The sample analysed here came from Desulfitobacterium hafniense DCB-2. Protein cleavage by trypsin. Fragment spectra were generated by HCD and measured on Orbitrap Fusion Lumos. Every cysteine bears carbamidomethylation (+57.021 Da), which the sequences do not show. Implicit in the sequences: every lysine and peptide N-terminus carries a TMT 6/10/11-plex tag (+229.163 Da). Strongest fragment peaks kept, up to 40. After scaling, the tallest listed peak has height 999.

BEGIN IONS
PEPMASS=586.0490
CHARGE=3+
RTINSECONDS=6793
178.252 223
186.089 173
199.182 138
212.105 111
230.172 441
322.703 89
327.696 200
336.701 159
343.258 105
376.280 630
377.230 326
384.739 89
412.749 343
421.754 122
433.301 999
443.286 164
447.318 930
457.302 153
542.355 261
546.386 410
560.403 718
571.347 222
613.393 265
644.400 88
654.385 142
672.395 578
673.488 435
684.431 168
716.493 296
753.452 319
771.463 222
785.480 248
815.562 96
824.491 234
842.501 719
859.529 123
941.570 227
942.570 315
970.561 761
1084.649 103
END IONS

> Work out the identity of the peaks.
376.280 (y1), 447.318 (y2), 560.403 (y3), 673.488 (y4), 343.258 (b1), 457.302 (b2), 571.347 (b3), 672.395 (b4), 785.480 (b5), 842.501 (b6), 970.561 (b7), 654.385 (b4-H2O), 824.491 (b6-H2O), 644.400 (a4), 942.570 (a7), 186.089 (internal GQ), 230.172 (tag ion)

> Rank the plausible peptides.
{"INNTLGQILLAK": "99%"}

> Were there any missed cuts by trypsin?
Count: 0.

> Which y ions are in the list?
y1, y2, y3 and y4.

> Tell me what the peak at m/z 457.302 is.
The identity of the m/z 457.302 peak is b2: the first 2 residues (IN), charge 1+.

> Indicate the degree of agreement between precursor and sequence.
Against the calculated m/z of 586.0414, the error is +13.0 ppm.